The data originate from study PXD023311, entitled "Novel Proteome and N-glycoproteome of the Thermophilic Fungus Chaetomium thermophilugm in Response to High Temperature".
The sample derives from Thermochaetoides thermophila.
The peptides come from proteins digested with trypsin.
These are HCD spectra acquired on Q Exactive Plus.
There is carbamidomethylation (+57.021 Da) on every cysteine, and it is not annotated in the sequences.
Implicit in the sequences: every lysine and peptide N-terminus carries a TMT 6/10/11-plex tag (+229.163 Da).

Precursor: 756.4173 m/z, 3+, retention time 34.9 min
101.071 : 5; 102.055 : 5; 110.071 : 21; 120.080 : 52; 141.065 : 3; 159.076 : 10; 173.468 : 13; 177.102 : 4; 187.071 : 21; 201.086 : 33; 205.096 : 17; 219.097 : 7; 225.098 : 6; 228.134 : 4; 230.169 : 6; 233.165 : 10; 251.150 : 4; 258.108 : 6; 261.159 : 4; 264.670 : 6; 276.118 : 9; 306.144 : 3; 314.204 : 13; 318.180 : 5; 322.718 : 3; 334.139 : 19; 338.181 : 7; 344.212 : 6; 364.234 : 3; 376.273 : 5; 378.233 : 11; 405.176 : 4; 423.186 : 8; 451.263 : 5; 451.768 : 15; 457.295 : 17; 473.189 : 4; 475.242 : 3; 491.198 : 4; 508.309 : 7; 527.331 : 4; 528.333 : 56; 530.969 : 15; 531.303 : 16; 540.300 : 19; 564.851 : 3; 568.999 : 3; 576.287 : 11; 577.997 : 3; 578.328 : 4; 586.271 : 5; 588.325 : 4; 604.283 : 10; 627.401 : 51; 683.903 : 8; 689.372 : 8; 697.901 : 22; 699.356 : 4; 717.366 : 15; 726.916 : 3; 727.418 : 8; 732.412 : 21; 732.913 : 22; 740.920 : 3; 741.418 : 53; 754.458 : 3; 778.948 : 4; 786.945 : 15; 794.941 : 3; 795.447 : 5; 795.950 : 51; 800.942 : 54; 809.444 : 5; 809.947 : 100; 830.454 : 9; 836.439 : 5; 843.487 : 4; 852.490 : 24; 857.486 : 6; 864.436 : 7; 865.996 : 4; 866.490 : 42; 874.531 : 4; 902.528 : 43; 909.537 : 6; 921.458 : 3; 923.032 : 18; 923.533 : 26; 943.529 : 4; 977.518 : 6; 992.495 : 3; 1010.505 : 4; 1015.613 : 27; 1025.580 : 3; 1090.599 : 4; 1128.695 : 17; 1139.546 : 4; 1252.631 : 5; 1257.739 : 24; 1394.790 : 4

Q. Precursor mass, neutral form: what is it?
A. 2266.230 Da; that is (m/z − 1.00728) times 3.

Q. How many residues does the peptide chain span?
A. 18 residues.

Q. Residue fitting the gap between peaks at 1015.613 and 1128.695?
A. The gap amounts to 113.082; the matching residue is leucine or isoleucine (L/I) at residue mass 113.084.

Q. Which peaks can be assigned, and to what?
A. 219.097 -> y2 +EA | 276.118 -> y3 +G | 423.186 -> y4 +F | 1010.505 -> y9 | 1139.546 -> y10 +E | 1252.631 -> y11 +I | 344.212 -> b1 +N | 457.295 -> b2 +L | 528.333 -> b3 +A | 627.401 -> b4 +V | 902.528 -> b6 +QF | 1015.613 -> b7 +L | 1128.695 -> b8 +I | 1257.739 -> b9 +E | 1394.790 -> b10 +H | 697.901 -> b10++ | 741.418 -> b11++ +S | 809.947 -> b12++ +H | 866.490 -> b13++ +I | 923.032 -> b14++ +I | 201.086 -> y2-H2O | 258.108 -> y3-H2O | 405.176 -> y4-H2O | 992.495 -> y9-H2O | 732.412 -> b11-H2O++ | 800.942 -> b12-H2O++ | 857.486 -> b13-H2O++ | 874.531 -> a6 | 159.076 -> internal-GE-CO | 177.102 -> internal-FG-CO | 187.071 -> internal-GE | 205.096 -> internal-FG | 225.098 -> internal-HS | 228.134 -> internal-VQ | 233.165 -> internal-FL-CO | 251.150 -> internal-HI | 261.159 -> internal-FL | 318.180 -> internal-IFG | 334.139 -> internal-FGE | 338.181 -> internal-SHI | 364.234 -> internal-HII | 451.263 -> internal-SHII | 475.242 -> internal-HSHI | 491.198 -> internal-EHSH | 101.071 -> imm Q | 102.055 -> imm E | 110.071 -> imm H | 120.080 -> imm F | 230.169 -> tag ion | 732.913 -> b11-H2O++ 13C | 923.533 -> b14++ 13C

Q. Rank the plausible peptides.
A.
#1 NLAVQFLIEHSHIIFGEA, 99%

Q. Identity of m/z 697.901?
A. m/z 697.901 is b10++: the first 10 residues (NLAVQFLIEH), charge 2+.